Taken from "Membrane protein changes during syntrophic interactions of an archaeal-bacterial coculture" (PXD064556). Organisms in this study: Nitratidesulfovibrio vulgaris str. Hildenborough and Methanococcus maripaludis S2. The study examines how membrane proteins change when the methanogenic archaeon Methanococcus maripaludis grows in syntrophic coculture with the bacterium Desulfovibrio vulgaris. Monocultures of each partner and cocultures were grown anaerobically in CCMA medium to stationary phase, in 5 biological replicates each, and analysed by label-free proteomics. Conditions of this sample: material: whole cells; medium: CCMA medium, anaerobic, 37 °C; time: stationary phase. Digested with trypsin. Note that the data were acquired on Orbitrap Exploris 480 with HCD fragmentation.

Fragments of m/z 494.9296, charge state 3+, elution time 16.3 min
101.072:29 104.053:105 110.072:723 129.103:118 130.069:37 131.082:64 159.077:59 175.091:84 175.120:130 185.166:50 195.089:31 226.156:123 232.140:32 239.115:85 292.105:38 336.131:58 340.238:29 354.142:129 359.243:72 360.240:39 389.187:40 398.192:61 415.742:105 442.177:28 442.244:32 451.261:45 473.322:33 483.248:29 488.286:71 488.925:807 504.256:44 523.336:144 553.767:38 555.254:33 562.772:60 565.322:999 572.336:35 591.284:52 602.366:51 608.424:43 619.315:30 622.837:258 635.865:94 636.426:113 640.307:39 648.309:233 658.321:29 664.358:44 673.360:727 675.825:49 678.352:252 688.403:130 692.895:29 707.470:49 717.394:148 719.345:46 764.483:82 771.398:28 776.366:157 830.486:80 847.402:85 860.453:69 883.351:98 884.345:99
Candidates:
* HTDLRGDSLELAR [0.99]
Calculated mass: 1481.7587 Da
Matched intensity: 59%
Bonds covered: 9 of 12
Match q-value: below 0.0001
Protein: quinolinate synthase (nadA, Q72B30)
Species: Nitratidesulfovibrio vulgaris
Measured neutral mass: 1481.767 Da
Residues whose order the peaks leave open: L4-R5, G6-D7, S8-L9
Ion assignments: [(110.072, "imm. H"), (175.120, "y1"), (239.115, "b2"), (336.131, "b3-H2O"), (354.142, "b3"), (359.243, "y3"), (389.187, "b7-H2O++"), (398.192, "b7++"), (442.244, "int DLRG"), (488.286, "y4"), (488.925, "precursor-H2O+++"), (553.767, "b10-H2O++"), (562.772, "b10++"), (565.322, "y10++"), (619.315, "b11++"), (622.837, "y11++"), (664.358, "y12-H2O++"), (673.360, "y12++"), (688.403, "y6"), (860.453, "y8")]